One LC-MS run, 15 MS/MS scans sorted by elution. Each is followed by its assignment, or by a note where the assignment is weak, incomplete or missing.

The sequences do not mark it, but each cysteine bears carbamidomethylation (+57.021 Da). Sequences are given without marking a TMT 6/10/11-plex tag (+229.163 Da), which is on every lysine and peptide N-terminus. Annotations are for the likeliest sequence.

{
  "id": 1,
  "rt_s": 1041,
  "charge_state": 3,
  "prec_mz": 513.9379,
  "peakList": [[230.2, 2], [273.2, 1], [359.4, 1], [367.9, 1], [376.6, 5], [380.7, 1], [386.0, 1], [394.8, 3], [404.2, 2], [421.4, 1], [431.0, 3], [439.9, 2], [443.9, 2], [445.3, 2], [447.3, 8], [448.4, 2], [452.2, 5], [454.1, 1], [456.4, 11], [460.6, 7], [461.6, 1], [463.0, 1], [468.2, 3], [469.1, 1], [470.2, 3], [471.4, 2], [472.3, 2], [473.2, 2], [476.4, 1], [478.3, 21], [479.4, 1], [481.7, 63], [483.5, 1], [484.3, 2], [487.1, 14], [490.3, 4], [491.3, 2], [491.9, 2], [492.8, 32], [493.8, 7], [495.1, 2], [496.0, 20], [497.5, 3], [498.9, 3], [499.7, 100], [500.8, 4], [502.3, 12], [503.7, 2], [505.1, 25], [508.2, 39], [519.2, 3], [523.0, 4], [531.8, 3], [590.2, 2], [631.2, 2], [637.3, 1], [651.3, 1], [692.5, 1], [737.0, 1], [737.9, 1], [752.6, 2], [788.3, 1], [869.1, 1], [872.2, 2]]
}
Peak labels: nothing assigned
Best match: no peptide assigned

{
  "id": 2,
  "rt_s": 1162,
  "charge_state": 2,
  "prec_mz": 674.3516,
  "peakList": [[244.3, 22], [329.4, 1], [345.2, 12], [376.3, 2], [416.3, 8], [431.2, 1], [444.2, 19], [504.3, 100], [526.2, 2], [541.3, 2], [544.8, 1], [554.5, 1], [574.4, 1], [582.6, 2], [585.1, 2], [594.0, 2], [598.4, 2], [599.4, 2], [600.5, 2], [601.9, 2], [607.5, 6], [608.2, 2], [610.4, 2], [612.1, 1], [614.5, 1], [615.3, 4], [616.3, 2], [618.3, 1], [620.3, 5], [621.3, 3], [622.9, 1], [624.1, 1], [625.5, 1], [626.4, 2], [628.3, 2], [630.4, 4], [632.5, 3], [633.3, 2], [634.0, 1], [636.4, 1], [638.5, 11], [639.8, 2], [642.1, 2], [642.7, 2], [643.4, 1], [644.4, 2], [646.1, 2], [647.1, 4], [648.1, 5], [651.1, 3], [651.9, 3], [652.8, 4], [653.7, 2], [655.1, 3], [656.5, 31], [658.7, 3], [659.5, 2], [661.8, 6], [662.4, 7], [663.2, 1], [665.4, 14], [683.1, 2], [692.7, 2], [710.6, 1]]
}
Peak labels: nothing assigned
Best match: not identified

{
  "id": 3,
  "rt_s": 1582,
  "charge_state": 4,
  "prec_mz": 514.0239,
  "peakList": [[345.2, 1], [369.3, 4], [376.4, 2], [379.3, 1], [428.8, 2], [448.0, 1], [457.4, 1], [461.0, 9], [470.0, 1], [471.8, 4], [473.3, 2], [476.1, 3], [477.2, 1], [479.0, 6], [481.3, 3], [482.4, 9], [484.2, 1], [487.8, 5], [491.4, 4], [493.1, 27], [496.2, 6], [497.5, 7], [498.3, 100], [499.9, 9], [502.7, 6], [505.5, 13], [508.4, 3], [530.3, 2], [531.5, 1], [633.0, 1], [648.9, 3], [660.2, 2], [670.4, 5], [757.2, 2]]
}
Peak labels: nothing assigned
Best match: no confident match

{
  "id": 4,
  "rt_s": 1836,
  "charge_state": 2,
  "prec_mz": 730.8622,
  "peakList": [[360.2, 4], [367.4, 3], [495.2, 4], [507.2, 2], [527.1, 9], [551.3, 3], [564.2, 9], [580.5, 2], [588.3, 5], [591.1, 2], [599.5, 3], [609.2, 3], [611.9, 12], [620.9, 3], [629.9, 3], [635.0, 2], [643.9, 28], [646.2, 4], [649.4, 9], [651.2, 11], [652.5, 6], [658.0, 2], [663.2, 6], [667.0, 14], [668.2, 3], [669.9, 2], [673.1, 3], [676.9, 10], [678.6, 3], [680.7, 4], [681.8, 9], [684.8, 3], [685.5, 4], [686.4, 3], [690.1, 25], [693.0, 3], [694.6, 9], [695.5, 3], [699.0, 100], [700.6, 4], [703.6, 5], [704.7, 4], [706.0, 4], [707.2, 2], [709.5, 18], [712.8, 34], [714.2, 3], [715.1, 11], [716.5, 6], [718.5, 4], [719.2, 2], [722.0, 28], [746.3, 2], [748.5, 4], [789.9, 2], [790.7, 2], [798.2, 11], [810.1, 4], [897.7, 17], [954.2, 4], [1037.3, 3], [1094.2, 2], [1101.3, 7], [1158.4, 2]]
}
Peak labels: nothing assigned
Best match: unidentified

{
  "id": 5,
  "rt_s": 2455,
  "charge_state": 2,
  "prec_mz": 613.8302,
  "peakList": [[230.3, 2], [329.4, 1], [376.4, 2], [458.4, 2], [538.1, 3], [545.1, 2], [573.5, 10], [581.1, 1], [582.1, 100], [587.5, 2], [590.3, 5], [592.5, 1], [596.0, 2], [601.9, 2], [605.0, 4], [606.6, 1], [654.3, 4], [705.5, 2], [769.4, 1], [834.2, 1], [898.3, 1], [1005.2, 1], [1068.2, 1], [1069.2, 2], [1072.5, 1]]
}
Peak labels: nothing assigned
Best match: no confident match

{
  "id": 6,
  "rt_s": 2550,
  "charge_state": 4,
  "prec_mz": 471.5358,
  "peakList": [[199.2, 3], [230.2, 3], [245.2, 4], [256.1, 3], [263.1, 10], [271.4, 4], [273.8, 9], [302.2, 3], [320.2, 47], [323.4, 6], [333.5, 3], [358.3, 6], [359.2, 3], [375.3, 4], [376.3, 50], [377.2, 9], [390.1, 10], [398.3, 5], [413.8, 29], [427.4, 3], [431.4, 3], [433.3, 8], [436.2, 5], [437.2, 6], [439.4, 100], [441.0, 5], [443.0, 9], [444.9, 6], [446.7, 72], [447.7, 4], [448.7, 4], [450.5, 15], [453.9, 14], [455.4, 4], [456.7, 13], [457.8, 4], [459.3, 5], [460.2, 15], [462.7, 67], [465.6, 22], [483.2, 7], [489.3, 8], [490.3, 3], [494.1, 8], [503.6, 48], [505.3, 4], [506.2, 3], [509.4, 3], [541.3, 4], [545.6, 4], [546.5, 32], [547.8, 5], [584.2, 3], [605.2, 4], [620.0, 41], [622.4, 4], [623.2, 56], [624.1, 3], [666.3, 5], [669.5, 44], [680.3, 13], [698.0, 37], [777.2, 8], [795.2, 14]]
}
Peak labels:
  376.3 y1
  489.3 y2
  546.5 y3
  273.8 y3^2+
  462.7 b6^2+
  390.1 b8^3+
  620.0 b9^2+
  413.8 b9^3+
  669.5 b10^2+
  446.7 b10^3+
  698.0 b11^2+
  465.6 b11^3+
  503.6 b12^3+
  453.9 b6-18^2+
  377.2 y1 M+1
  490.3 y2 M+1
Best match: RREPVGQDAVGLK
Reliability: favoured
Also possible: nothing close

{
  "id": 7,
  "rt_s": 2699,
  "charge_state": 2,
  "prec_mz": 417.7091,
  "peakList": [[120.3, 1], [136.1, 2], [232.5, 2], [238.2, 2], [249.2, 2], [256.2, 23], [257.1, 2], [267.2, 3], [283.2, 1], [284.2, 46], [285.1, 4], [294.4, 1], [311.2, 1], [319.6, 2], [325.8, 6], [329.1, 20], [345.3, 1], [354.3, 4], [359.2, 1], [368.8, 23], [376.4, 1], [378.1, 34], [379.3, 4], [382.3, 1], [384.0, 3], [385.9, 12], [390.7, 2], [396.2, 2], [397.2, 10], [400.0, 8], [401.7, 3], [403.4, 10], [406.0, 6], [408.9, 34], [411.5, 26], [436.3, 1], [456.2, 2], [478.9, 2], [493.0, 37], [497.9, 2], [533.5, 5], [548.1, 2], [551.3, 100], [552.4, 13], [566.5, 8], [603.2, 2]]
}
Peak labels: nothing assigned
Best match: no reliable match

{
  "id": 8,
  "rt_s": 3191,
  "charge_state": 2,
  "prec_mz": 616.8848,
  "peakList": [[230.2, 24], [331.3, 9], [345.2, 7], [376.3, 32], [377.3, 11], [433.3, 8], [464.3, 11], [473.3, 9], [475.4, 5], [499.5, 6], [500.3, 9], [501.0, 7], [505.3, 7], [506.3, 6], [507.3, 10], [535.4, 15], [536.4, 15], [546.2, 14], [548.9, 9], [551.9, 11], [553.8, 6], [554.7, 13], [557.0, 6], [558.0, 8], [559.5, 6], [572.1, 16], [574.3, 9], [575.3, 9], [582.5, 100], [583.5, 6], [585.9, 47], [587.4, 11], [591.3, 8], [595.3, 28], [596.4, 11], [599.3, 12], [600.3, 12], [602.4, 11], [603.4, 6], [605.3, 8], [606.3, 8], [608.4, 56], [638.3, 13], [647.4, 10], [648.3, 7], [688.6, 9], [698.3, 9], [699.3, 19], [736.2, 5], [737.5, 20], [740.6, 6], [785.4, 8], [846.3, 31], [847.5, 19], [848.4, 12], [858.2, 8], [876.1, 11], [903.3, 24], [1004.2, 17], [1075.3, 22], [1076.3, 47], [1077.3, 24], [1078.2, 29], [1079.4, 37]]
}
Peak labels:
  376.3 y1
  475.4 y2
  546.2 y3
  647.4 y4
  345.2 b1
  473.3 b2
  377.3 y1 M+1
Best match: DQITAVK
Reliability: favoured
Also possible: nothing close

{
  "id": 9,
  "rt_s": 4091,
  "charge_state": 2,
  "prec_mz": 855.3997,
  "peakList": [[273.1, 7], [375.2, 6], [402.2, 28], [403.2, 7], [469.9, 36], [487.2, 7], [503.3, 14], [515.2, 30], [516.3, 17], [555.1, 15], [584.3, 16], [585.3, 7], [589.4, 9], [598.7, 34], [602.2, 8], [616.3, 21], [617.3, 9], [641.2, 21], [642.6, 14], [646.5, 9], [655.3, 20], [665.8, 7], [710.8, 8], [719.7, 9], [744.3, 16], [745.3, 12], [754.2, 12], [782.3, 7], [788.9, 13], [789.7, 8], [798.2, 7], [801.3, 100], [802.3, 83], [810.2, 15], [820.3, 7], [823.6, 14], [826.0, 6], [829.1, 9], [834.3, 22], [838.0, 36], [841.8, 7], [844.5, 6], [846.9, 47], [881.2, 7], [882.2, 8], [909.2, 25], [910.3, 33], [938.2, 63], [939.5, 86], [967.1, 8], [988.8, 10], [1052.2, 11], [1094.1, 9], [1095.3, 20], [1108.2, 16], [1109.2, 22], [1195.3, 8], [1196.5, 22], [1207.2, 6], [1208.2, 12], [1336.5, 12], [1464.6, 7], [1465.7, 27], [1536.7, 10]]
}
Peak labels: nothing assigned
Best match: unidentified

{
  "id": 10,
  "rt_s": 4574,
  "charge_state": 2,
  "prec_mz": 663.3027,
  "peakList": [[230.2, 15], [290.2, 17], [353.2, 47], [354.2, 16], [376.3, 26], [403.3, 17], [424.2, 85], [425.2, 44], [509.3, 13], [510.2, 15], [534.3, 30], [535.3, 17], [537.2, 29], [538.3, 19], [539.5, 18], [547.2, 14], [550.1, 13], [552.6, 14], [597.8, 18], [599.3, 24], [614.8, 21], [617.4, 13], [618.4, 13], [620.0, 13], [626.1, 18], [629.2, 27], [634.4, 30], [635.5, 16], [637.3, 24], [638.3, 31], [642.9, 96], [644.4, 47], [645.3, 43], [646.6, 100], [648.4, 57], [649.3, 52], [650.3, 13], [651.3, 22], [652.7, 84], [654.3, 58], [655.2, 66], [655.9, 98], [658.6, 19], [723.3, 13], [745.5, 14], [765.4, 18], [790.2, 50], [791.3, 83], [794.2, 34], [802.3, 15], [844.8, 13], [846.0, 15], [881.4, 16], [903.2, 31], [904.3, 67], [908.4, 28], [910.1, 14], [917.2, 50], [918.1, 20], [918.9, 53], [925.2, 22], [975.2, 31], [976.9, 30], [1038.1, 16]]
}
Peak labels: nothing assigned
Best match: unidentified

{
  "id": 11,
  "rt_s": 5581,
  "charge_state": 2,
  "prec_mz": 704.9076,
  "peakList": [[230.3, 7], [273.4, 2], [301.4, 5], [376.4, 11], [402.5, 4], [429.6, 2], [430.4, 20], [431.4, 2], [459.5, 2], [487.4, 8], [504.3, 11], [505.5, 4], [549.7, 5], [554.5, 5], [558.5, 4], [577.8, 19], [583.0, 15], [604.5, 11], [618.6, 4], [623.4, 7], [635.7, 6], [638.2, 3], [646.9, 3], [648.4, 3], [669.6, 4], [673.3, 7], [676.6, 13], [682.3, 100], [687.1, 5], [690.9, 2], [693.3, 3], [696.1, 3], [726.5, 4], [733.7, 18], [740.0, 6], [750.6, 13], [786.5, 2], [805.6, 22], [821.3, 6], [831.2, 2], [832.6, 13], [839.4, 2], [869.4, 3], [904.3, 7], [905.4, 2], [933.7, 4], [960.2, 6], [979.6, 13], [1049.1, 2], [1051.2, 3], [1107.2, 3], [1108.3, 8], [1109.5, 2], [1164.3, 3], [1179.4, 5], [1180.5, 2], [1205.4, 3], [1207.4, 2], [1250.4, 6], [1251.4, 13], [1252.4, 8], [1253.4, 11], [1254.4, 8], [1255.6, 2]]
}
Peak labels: nothing assigned
Best match: unknown

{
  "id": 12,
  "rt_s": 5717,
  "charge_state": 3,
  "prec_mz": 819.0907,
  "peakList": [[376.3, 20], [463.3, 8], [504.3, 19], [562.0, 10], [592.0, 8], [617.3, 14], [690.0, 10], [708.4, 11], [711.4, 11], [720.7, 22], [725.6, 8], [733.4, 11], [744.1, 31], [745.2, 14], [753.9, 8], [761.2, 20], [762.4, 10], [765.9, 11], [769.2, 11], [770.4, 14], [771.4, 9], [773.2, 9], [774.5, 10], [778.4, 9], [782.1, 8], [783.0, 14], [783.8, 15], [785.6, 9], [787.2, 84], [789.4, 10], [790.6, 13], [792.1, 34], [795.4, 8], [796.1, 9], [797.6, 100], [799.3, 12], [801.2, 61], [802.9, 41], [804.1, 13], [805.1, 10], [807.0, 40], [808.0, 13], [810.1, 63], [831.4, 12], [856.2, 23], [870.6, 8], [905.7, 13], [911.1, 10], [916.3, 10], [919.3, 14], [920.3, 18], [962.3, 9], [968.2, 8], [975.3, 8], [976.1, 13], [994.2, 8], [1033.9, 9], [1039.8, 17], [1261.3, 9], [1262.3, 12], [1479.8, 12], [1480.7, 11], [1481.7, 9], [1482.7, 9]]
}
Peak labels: nothing assigned
Best match: no confident match

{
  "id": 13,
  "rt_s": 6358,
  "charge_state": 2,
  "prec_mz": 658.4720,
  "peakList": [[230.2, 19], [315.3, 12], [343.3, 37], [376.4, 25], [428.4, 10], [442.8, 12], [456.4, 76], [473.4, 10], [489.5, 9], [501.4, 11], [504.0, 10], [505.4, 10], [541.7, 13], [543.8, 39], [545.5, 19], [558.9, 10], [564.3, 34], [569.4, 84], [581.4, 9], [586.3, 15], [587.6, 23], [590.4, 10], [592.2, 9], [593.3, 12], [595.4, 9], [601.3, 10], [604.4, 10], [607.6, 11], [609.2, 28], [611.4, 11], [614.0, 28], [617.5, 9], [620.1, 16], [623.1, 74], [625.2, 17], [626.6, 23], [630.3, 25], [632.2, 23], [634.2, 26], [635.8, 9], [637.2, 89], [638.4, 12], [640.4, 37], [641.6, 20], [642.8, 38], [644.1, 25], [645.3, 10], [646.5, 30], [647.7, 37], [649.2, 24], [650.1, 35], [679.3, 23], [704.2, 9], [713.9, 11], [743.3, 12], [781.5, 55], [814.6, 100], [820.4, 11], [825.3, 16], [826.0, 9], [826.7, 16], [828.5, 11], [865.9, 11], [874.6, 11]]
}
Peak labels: nothing assigned
Best match: unidentified

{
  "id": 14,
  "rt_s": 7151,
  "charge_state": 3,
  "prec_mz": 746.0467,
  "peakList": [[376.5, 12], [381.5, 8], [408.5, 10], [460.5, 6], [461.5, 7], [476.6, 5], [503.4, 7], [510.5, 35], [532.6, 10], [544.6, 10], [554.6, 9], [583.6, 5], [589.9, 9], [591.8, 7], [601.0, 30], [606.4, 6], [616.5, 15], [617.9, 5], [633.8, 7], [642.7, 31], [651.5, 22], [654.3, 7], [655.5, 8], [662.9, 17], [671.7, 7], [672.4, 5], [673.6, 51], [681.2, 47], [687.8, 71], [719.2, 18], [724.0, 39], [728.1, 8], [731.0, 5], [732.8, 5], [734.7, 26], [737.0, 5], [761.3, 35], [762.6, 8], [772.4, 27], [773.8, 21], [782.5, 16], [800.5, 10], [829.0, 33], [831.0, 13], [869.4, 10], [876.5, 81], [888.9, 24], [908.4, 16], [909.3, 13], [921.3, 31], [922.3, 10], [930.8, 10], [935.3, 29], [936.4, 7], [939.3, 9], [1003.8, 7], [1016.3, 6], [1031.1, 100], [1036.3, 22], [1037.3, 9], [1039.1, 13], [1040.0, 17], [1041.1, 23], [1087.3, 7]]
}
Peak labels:
  510.5 y4
  673.6 y5
  772.4 y6
  935.3 y7
  681.2 y11^2+
  503.4 b3
  616.5 b4
  876.5 b6
  544.6 b8^2+
  601.0 b9^2+
  651.5 b10^2+
  732.8 b11^2+
  782.5 b12^2+
  591.8 b9-18^2+
  642.7 b10-18^2+
  724.0 b11-18^2+
  936.4 y7 M+1
Best match: ASDIMEPNLTYVYPHTR
Reliability: secure
Also possible: nothing close
Molecular formula: C97[13C]4H155N24[15N]O30S

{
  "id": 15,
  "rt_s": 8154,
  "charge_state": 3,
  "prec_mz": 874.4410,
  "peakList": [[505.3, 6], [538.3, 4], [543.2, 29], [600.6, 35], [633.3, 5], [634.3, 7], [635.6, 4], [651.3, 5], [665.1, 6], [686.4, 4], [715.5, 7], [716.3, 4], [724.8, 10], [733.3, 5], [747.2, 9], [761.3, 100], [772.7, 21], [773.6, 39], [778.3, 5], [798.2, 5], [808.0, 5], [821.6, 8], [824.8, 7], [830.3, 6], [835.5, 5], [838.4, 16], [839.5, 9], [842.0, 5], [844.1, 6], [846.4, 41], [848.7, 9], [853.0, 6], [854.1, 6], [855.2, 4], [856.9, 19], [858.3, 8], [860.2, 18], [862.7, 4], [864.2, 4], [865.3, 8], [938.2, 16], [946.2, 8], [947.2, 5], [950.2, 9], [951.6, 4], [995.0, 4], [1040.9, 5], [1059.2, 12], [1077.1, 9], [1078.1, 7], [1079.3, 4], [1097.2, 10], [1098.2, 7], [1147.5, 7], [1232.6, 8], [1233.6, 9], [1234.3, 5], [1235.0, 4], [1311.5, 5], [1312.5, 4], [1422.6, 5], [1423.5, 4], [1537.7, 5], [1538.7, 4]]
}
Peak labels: nothing assigned
Best match: none found

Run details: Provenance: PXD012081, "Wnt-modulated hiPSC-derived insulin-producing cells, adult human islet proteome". Sampled organism(s): Homo sapiens. Sample details: run type: fraction series; material: hiPSC-derived pancreatic endocrine cells and adult pancreatic islets (mixed in TMT pool); extract: basic pH reversed-phase peptide fraction. The protein sample was treated with trypsin for digestion. Precursors were fragmented using CID; instrument: Orbitrap Fusion. Fragment masses are of low resolution, good to about 0.5 m/z.